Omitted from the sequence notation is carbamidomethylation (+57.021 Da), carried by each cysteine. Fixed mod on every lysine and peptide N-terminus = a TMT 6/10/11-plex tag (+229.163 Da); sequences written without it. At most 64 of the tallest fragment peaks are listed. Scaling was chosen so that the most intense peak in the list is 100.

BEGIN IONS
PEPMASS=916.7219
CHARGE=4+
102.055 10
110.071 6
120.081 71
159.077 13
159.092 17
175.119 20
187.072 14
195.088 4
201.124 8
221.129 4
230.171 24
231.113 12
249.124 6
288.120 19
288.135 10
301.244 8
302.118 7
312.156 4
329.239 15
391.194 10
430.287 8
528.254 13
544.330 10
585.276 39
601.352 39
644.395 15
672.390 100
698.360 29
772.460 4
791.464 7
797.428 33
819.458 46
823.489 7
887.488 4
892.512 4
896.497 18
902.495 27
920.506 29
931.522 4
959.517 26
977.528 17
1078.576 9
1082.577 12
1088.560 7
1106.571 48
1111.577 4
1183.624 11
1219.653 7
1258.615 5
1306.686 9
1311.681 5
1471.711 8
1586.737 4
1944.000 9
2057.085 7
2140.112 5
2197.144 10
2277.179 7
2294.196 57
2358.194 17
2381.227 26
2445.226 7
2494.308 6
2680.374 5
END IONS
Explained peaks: 175.119 -> y1+ +R | 391.194 -> y3+ +SE | 528.254 -> y4+ +H | 585.276 -> y5+ +G | 698.360 -> y6+ +L | 797.428 -> y7+ +V | 896.497 -> y8+ +V | 1082.577 -> y9+ +W | 1183.624 -> y10+ +T | 1311.681 -> y12+ +GA | 1471.711 -> y13+ +C | 1586.737 -> y14+ +D | 1944.000 -> y15+ +K | 2057.085 -> y16+ +I | 2358.194 -> y19+ +PGM[Oxidation] | 2445.226 -> y20+ +S | 329.239 -> b1+ +V | 430.287 -> b2+ +T | 544.330 -> b3+ +N | 601.352 -> b4+ +G | 672.390 -> b5+ +A | 819.458 -> b6+ +F | 920.506 -> b7+ +T | 977.528 -> b8+ +G | 1106.571 -> b9+ +E | 1219.653 -> b10+ +I | 1306.686 -> b11+ +S | 2140.112 -> y17-CH4SO+ | 2197.144 -> y18-CH4SO+ | 2294.196 -> y19-CH4SO+ | 2381.227 -> y20-CH4SO+ | 2494.308 -> y21-CH4SO+ | 2680.374 -> y23-CH4SO+ | 902.495 -> b7-H2O+ | 959.517 -> b8-H2O+ | 1088.560 -> b9-H2O+ | 301.244 -> a1+ | 644.395 -> a5+ | 791.464 -> a6+ | 892.512 -> a7+ | 1078.576 -> a9+ | 159.077 -> internal TG | 187.072 -> internal GE | 195.088 -> internal GH | 201.124 -> internal IS | 221.129 -> internal FT-CO | 231.113 -> internal FT-H2O | 249.124 -> internal FT | 288.120 -> internal TGE | 288.135 -> internal TW | 302.118 -> internal PGM[Oxidation] | 772.460 -> internal PGM[Oxidation]IK | 887.488 -> internal PGM[Oxidation]IKD | 102.055 -> immonium E | 110.071 -> immonium H | 120.081 -> immonium F | 159.092 -> immonium W | 230.171 -> cleaved tag
First choice: VTNGAFTGEISPGM[Oxidation]IKDCGATWVVLGHSER, highly likely
Chemical formula: C154[13C]8H257N41[15N]2O49S2; Theoretical neutral mass: 3662.8591 Da; Backbone bonds with an ion: 25 of 29; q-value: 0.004; Taxon: Homo sapiens; Observed mass: 3662.858 Da

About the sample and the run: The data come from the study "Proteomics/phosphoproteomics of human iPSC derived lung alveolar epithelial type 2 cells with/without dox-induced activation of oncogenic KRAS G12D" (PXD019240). organism=Homo sapiens. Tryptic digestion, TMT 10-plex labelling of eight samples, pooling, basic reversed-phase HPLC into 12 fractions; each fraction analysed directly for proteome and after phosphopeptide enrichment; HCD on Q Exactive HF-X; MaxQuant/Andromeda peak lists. Sample conditions: strain: iPSC line with NKX2-1 GFP and SFTPC tdTomato reporters; material: iPSC-derived alveolar epithelial type 2 cells; genotype: doxycycline-inducible KRAS G12D in AAVS1; extract: whole proteome; tmt mix: doxycycline vs vehicle. The sample was digested using trypsin. The peptides were measured on Q Exactive HF-X. Fragment m/z values are singly charged equivalents where a charge could be assigned, and as recorded otherwise.